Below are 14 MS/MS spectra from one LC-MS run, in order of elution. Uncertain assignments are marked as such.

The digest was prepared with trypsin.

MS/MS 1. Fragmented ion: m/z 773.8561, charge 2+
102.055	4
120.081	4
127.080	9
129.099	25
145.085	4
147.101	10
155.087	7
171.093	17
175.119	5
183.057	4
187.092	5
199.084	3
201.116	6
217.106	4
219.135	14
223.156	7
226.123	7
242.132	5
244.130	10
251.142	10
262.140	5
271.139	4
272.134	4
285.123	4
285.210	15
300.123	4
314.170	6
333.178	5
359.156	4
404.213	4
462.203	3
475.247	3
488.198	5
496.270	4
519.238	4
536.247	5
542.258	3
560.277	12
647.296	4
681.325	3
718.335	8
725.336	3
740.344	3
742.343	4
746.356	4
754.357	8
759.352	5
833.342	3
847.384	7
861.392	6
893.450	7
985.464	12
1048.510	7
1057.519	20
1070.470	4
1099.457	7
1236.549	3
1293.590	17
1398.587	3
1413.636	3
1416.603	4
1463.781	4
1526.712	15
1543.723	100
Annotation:
* 262.14 = y2+ +DK
* 333.18 = y3+ +A
* 404.21 = y4+ +A
* 475.25 = y5+ +A
* 746.36 = y8+ +EAA
* 861.39 = y9+ +D
* 1057.52 = y11+ +PV
* 1416.60 = y14+ +DDE
* 244.13 = b2+ +KD
* 359.16 = b3+ +D
* 488.20 = b4+ +E
* 1070.47 = b10+
* 1398.59 = b14+
* 226.12 = b2-H2O+
* 102.06 = imm. E
Suggested sequence: KDDEPVDEAAAAADK picked at isotope +2, 0.99
Modifications: none; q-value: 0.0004

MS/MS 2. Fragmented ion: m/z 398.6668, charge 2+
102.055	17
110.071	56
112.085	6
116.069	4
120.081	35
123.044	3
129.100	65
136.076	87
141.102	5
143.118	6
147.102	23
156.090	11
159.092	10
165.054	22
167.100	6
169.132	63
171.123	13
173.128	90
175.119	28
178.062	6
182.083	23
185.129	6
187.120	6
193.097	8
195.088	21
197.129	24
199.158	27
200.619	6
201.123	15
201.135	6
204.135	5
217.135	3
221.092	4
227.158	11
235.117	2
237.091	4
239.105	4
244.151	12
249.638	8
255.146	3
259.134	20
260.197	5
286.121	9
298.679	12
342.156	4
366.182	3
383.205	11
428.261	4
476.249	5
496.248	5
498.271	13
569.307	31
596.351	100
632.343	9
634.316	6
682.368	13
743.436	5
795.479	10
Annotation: nothing assigned
Suggested sequence: not identified

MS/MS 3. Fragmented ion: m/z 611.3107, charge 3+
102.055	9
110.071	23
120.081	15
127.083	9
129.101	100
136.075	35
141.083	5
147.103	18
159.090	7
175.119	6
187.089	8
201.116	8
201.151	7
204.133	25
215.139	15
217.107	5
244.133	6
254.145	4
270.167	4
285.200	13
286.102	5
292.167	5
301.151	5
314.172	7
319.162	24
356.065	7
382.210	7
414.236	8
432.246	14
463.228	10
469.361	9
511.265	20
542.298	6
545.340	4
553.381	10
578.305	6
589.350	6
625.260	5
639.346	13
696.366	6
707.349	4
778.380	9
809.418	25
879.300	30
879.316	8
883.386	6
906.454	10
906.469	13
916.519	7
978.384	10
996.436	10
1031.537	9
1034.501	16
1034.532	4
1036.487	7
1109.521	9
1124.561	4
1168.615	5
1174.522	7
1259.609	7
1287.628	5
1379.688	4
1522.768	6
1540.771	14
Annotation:
* 204.13 = y2+ +GK
* 319.16 = y3+ +N[Deamidated]
* 432.25 = y4+ +I
* 545.34 = y5+ +I
* 916.52 = y9+
* 1031.54 = y10+ +D
* 1168.62 = y11+ +H
* 1540.77 = y15+
* 292.17 = b2+ +YK
* 1174.52 = b11+
* 1287.63 = b12+ +L
* 301.15 = y3-H2O+
* 414.24 = y4-H2O+
* 1522.77 = y15-H2O+
* 1259.61 = a12+
* 102.06 = imm. E
* 110.07 = imm. H
* 136.08 = imm. Y
Suggested sequence: YKGEVSHDGSNLIIN[Deamidated]GK, 0.99
Modifications: deamidation on N15; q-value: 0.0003

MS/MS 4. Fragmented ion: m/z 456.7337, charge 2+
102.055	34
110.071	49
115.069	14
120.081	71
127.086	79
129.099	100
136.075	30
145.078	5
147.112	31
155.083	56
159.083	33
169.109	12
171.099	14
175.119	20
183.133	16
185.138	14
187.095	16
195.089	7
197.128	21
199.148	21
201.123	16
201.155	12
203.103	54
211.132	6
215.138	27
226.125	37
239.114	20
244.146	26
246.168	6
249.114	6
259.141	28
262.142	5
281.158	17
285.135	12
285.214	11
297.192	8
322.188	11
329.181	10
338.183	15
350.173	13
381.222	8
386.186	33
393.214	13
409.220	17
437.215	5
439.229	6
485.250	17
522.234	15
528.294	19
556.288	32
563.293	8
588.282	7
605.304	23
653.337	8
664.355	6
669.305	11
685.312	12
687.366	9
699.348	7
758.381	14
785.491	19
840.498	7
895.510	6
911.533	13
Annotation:
* 203.10 = y2+ +PS
* 350.17 = y3+ +F
* 588.28 = y5+ +TH
* 758.38 = y7+ +AV
* 155.08 = b2+ +GP
* 563.29 = b6+
* 127.09 = a2+
* 338.18 = int. VTH
* 386.19 = int. THF
* 409.22 = int. AVTH
* 485.25 = int. VTHF
* 110.07 = imm. H
* 120.08 = imm. F
Suggested sequence: GPAVTHFPS, 0.40

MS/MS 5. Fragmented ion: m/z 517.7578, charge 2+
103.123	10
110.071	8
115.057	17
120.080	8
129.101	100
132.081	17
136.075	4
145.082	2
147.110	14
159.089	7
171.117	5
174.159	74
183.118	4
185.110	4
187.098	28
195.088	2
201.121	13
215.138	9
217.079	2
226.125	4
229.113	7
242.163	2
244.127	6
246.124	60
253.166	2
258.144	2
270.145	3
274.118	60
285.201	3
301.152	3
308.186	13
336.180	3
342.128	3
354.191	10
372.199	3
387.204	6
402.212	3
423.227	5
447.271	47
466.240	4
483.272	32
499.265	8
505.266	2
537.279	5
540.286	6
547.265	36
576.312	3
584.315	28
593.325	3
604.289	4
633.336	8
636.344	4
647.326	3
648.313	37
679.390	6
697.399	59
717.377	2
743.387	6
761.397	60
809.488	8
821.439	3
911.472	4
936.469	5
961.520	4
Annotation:
* 547.27 = y5+
* 648.31 = y6+ +T
* 761.40 = y7+ +L
* 274.12 = b2+ +SW
* 387.20 = b3+ +L
* 584.32 = y6-CH4SO+
* 697.40 = y7-CH4SO+
* 743.39 = y7-H2O+
* 372.20 = y7-H2O++
* 246.12 = a2+
* 159.09 = imm. W
Suggested sequence: SWLTPM[Oxidation]GAR, 0.30; alternatively SWLTP[Oxidation]MGAR, 0.05
The fragments leave the site open.

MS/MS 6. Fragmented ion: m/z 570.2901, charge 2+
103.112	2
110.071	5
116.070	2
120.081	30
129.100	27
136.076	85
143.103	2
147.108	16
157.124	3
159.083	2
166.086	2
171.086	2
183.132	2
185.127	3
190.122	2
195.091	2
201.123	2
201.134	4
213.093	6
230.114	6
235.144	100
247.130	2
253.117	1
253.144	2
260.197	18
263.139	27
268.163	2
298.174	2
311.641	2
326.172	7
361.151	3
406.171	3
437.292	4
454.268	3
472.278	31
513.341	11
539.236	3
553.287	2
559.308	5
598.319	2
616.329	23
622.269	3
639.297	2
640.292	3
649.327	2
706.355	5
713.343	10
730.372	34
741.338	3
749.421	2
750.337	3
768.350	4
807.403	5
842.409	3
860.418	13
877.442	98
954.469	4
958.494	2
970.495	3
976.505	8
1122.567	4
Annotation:
* 260.20 = y2+ +IK
* 472.28 = y4+ +PD
* 559.31 = y5+ +S
* 616.33 = y6+ +G
* 730.37 = y7+ +N
* 877.44 = y8+ +F
* 976.51 = y9+ +V
* 263.14 = b2+ +YV
* 454.27 = y4-H2O+
* 598.32 = y6-H2O+
* 713.34 = y7-NH3+
* 860.42 = y8-NH3+
* 958.49 = y9-H2O+
* 235.14 = a2+
* 326.17 = int. PDI
* 406.17 = int. FNGS
* 120.08 = imm. F
* 136.08 = imm. Y
Suggested sequence: YVFNGSPDIK, 0.99
Modifications: none; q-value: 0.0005; Specificity: one end was not made by the enzyme

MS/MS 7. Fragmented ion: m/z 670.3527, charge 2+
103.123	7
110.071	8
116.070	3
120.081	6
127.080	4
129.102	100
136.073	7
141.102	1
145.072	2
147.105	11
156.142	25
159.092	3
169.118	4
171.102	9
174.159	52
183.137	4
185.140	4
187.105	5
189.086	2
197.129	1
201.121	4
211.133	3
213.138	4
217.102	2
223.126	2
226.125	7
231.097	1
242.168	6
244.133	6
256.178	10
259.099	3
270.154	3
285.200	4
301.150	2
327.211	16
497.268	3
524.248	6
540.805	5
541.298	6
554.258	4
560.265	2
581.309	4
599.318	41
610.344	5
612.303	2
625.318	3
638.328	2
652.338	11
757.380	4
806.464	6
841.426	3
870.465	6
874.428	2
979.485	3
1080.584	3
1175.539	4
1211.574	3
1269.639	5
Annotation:
* 610.34 = y5+
* 757.38 = y6+ +M[Oxidation]
* 870.47 = y7+ +L
* 540.81 = y9++ +PL
* 806.46 = y7-CH4SO+
* 110.07 = imm. H
Suggested sequence: SGNPLLM[Oxidation]LQGHR picked at isotope +1, 0.85
Modifications: oxidation on M7; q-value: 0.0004

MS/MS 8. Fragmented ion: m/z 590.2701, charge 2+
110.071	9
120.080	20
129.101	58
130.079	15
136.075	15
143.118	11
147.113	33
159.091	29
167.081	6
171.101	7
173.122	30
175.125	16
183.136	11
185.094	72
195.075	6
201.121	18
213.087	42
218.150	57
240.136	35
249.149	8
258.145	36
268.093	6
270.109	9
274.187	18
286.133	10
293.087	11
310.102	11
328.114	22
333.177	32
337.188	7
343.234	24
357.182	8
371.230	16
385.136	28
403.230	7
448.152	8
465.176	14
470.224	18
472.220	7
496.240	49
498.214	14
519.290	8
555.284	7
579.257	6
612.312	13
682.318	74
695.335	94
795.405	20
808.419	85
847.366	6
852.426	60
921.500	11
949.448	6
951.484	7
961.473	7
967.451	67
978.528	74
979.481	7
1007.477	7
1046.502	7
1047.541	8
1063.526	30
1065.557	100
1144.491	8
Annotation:
* 147.11 = y1+ +K
* 795.41 = y6+
* 852.43 = y7+ +G
* 967.45 = y8+ +D
* 213.09 = b2+ +N[Deamidated]P
* 328.11 = b3+ +D
* 385.14 = b4+ +G
* 129.10 = y1-H2O+
* 258.15 = y2-H2O+
* 371.23 = y3-H2O+
* 949.45 = y8-H2O+
* 1046.50 = y9-H2O+
* 195.08 = b2-H2O+
* 310.10 = b3-H2O+
* 185.09 = a2+
* 270.11 = int. PDG
Suggested sequence: N[Deamidated]PDGMKM[Oxidation]LEK, 0.35

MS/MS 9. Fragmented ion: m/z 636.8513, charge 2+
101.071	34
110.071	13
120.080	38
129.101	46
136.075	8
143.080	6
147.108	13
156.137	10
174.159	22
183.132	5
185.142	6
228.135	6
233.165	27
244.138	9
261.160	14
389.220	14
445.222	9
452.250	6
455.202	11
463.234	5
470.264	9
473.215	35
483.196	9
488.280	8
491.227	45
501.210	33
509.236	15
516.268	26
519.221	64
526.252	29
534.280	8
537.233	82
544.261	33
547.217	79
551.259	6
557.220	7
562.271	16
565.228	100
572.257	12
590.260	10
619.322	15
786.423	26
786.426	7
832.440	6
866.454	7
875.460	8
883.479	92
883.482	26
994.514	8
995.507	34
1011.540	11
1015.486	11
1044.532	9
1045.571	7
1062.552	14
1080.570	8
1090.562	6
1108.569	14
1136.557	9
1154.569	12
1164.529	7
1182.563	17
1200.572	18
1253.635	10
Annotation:
* 786.43 = y6+
* 883.48 = y7+ +P
* 1011.54 = y8+ +Q
* 261.16 = b2+ +FL
* 389.22 = b3+ +Q
* 866.45 = y7-NH3+
* 994.51 = y8-NH3+
* 233.17 = a2+
* 101.07 = imm. Q
* 120.08 = imm. F
Suggested sequence: FLQPPSQWIR picked at isotope +1, 0.60

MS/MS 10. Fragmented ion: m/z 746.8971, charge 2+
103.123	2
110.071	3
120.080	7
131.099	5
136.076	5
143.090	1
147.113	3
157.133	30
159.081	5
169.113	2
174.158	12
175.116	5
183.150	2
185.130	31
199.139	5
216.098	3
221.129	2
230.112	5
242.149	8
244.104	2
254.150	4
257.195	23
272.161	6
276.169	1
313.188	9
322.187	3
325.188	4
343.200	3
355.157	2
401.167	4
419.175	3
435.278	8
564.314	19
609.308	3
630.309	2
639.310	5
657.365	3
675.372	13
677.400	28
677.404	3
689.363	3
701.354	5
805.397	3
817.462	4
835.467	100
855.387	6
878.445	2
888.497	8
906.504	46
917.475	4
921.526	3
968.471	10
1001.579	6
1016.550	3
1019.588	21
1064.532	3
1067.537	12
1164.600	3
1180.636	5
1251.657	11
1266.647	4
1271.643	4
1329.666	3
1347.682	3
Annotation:
* 175.12 = y1+ +R
* 276.17 = y2+ +T
* 639.31 = y5+ +SFE
* 855.39 = y7+ +TD
* 968.47 = y8+ +L
* 1067.54 = y9+ +V
* 1180.64 = y10+ +I
* 1251.66 = y11+ +A
* 242.15 = b2+ +LQ
* 313.19 = b3+ +A
* 120.08 = imm. F
Suggested sequence: LQAIVLTDSFETR, 0.85
Modifications: none; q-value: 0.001

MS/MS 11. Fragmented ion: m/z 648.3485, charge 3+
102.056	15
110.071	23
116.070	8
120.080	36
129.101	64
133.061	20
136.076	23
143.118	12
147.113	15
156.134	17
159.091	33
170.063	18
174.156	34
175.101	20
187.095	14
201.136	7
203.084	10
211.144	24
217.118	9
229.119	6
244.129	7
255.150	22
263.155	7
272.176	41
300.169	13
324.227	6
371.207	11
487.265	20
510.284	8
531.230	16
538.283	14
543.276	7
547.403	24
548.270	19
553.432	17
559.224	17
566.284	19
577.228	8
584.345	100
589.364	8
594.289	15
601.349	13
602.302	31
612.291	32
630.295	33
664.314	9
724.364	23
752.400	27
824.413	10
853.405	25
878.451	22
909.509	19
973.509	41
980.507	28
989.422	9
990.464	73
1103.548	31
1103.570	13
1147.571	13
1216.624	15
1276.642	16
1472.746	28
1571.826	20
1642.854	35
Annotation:
* 724.36 = y6+
* 853.41 = y7+ +E
* 990.46 = y8+ +H
* 1103.55 = y9+ +I
* 1216.62 = y10+ +L
* 1472.75 = y13+ +GQA
* 1571.83 = y14+ +V
* 1642.85 = y15+ +A
* 300.17 = b2+ +WL
* 371.21 = b3+ +A
* 244.13 = y4-NH3++
* 543.28 = y9-H2O++
* 272.18 = a2+
* 102.06 = imm. E
* 110.07 = imm. H
* 136.08 = imm. Y
* 159.09 = imm. W
Suggested sequence: WLAVGQALIHEGYTVER picked at isotope +1, 0.99
Modifications: none; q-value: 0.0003

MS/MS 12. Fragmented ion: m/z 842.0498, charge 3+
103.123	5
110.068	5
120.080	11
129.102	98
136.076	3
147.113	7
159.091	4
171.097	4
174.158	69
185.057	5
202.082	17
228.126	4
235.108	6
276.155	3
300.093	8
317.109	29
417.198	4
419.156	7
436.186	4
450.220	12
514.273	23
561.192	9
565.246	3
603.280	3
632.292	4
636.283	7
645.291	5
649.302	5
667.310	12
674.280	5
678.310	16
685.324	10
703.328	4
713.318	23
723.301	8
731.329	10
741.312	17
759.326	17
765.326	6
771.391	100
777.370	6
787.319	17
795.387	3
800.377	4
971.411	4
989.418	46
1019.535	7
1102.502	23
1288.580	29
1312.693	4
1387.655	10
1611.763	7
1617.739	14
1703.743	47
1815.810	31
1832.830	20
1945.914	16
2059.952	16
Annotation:
* 147.11 = y1+ +K
* 276.16 = y2+ +E
* 450.22 = y4+ +SS
* 565.25 = y5+ +D
* 636.28 = y6+ +A
* 765.33 = y7+ +E
* 989.42 = y9+ +HS
* 1102.50 = y10+ +L
* 1288.58 = y11+ +W
* 1387.66 = y12+ +V
* 1617.74 = y14+ +TE
* 1832.83 = y16+ +QS
* 1945.91 = y17+ +L
* 2059.95 = y18+ +N
* 202.08 = b2+ +SN
* 317.11 = b3+ +D
* 129.10 = y1-H2O+
* 971.41 = y9-H2O+
* 685.32 = y12-H2O++
* 1815.81 = y16-NH3+
* 185.06 = b2-NH3+
* 561.19 = b5-NH3+
* 674.28 = b6-NH3+
* 417.20 = int. STEV
* 120.08 = imm. F
* 159.09 = imm. W
Suggested sequence: SNDFNLQSTEVWLHSEADSSEK picked at isotope +1, 0.99
Modifications: none; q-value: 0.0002

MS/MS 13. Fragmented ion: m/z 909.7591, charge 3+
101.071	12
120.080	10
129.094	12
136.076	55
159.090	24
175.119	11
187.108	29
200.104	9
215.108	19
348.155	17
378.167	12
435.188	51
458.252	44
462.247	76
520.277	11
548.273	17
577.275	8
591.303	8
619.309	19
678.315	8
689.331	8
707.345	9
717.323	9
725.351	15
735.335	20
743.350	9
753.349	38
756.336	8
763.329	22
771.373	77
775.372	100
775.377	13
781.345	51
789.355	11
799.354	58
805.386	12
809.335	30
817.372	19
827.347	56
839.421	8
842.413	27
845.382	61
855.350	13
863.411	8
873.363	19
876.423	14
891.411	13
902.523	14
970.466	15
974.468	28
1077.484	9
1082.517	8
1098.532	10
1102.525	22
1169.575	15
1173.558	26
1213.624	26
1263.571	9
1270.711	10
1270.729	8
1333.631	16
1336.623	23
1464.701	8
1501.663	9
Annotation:
* 175.12 = y1+ +R
* 462.25 = y3+ +PW[Trp->Kynurenin]
* 577.28 = y4+ +D
* 678.32 = y5+ +T
* 775.37 = y6+ +P
* 974.47 = y8+ +QA
* 1102.53 = y9+ +Q
* 1173.56 = y10+ +A
* 1336.62 = y11+ +Y
* 1464.70 = y12+ +Q
* 378.17 = b3+ +DVY
* 435.19 = b4+ +G
* 548.27 = b5+ +I
* 619.31 = b6+ +A
* 805.39 = b7+ +W
* 876.42 = b8+ +A
* 1077.48 = b10+ +SN
* 1263.57 = b11+ +W
* 817.37 = y13-NH3++
* 187.11 = a2+
* 520.28 = a5+
* 200.10 = int. AQ
* 101.07 = imm. Q
* 136.08 = imm. Y
* 159.09 = imm. W
Suggested sequence: DVYGIAWASNWQYAQQAPTDPW[Trp->Kynurenin]R, 0.85
Modifications: oxidation to kynurenine on W22; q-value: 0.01

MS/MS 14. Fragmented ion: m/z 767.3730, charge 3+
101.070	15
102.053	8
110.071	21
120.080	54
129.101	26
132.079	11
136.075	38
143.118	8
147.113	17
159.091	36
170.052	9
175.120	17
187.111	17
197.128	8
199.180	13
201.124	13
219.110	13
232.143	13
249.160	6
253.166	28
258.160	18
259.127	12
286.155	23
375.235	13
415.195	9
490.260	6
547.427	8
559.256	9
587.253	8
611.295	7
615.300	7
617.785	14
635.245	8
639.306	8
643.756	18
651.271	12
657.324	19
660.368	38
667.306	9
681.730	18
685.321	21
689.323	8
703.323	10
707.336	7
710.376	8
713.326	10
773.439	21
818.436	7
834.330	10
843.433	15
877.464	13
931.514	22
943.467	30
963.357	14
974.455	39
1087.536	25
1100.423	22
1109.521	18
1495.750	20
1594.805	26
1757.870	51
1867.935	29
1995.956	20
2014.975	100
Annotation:
* 175.12 = y1+ +R
* 375.24 = y3+ +SL
* 490.26 = y4+ +D
* 660.37 = y6+ +GL
* 773.44 = y7+ +L
* 931.51 = y9+ +SA
* 1495.75 = y14+
* 1594.81 = y15+ +V
* 1757.87 = y16+ +Y
* 943.47 = y17++ +Q
* 2014.98 = y18+ +E
* 286.16 = b2+ +VW
* 415.20 = b3+ +E
* 1867.94 = y17-H2O+
* 258.16 = a2+
* 201.12 = int. SL
* 101.07 = imm. Q
* 136.08 = imm. Y
* 159.09 = imm. W
Suggested sequence: VWEQYVADDLQSALGLDSLR plus a sodium ion in place of a proton (+21.982 Da), site not determined, 0.90